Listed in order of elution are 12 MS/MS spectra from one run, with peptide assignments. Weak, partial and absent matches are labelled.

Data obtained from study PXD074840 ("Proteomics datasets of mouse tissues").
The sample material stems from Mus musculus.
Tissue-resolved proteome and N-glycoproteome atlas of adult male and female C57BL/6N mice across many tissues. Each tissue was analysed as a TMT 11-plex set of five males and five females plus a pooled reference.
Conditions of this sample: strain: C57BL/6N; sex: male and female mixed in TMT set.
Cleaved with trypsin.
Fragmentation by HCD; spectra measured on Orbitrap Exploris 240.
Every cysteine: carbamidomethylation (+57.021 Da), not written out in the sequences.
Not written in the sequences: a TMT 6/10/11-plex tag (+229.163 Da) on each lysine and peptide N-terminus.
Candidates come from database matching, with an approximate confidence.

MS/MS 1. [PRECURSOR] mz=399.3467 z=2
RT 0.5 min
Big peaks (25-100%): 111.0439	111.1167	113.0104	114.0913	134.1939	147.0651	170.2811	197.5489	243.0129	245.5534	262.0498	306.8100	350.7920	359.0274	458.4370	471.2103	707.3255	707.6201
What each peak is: none made
Top candidate: unidentified

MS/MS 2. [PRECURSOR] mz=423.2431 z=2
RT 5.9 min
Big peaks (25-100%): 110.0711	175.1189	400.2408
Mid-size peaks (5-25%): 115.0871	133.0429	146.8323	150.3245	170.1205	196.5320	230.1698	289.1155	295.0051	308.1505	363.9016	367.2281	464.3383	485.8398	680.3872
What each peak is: none made
Top candidate: unidentified

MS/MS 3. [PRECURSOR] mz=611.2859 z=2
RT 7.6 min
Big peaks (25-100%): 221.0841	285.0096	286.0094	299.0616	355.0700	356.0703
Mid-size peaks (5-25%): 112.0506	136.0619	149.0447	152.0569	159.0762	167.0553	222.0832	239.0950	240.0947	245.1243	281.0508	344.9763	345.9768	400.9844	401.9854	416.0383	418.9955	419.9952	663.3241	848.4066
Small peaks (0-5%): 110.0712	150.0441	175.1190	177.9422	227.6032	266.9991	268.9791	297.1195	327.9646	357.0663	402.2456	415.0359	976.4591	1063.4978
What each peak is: none made
Top candidate: no reliable match

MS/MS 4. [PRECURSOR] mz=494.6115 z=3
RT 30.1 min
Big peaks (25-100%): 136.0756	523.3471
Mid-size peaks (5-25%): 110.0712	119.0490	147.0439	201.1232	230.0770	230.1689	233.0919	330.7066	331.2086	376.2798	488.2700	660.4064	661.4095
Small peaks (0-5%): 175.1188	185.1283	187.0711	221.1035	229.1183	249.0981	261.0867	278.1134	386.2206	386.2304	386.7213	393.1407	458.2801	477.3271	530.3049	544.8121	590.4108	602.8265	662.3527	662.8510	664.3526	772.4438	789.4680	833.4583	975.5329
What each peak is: none made
Top candidate: no peptide assigned

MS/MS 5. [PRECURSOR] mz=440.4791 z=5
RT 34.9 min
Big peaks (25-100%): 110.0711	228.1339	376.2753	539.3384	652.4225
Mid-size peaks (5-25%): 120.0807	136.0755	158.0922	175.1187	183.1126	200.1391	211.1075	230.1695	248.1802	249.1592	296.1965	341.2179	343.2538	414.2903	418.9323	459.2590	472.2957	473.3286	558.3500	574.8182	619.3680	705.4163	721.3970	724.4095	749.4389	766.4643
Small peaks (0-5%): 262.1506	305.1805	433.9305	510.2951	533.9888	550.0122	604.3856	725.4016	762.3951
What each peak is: none made
Top candidate: no reliable match

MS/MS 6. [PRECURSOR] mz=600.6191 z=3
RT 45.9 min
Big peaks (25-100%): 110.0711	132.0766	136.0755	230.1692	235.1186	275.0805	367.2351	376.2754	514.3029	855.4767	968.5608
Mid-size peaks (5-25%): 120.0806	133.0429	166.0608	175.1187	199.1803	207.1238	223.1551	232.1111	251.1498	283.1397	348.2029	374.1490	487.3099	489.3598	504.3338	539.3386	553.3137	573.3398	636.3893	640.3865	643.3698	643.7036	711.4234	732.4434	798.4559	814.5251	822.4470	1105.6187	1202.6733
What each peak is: none made
Top candidate: no reliable match

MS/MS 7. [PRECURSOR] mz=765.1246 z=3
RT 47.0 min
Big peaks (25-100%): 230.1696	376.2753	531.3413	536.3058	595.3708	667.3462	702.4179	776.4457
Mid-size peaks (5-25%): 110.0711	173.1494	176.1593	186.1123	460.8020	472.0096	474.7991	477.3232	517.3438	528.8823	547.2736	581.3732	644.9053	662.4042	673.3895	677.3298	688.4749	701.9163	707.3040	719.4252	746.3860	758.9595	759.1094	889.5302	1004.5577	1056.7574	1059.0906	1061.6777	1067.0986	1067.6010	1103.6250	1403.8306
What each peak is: none made
Top candidate: unassigned

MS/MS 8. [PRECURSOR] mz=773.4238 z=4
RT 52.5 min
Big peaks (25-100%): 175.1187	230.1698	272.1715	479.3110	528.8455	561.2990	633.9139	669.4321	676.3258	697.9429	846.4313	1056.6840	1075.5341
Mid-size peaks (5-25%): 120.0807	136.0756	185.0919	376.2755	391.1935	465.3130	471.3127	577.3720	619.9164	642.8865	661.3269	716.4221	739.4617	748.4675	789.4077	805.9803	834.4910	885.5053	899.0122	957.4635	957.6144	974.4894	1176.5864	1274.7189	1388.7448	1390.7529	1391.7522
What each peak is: none made
Top candidate: unknown

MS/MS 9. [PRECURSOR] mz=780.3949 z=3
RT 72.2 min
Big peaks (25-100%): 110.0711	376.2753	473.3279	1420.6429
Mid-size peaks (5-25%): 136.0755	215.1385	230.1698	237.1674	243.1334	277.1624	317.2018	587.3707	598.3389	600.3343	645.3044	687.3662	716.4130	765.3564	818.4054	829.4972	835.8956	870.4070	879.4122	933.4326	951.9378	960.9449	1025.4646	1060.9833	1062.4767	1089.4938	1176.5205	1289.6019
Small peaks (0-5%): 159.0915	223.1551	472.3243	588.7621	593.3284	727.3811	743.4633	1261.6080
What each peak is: none made
Top candidate: none found
Some peaks fit a peptide that may have been co-isolated: SPWSMDENLMHISYEAGILENPK (4+), giving 376.28: y1 | 473.33: y2 | 587.37: y3 | 600.33: b3 | 687.37: b4 | 716.41: y4 | 818.41: b5 | 829.50: y5 | 933.43: b6 | 1062.48: b7 | 1176.52: b8 | 1289.60: b9 | 1420.64: b10

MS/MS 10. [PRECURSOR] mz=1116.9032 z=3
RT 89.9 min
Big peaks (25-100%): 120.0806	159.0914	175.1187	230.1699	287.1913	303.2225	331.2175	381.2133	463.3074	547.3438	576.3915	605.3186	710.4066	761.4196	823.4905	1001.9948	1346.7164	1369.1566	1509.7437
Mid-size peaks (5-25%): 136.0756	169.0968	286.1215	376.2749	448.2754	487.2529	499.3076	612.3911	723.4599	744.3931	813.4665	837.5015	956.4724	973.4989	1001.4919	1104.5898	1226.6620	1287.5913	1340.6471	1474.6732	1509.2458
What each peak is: none made
Top candidate: no peptide assigned
Some peaks fit a peptide that may have been co-isolated: FAVYLPPQAESGKCPALYWLSGLTCTEQNFISK (4+), giving 376.27: y1 | 448.28: b2 | 463.31: y2 | 547.34: b3 | 576.39: y3 | 710.41: b4 | 723.46: y4 | 823.49: b5 | 837.50: y5

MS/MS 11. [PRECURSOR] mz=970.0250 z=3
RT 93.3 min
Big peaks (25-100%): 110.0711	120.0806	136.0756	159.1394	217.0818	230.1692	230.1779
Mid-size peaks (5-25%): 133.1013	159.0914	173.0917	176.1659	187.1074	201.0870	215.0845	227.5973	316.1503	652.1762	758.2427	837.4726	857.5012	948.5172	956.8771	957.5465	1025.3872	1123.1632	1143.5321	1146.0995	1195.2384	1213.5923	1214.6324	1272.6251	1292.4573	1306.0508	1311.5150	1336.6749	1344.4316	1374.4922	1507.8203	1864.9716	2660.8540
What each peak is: none made
Top candidate: no confident match

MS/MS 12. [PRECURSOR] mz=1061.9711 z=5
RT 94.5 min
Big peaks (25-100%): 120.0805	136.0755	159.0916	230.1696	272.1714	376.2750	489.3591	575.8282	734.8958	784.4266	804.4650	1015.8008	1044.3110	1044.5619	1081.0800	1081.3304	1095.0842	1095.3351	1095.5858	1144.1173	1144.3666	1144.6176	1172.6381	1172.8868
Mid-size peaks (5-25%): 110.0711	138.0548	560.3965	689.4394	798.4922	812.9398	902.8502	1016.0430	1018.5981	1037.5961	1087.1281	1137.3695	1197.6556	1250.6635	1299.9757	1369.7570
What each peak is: none made
Top candidate: unidentified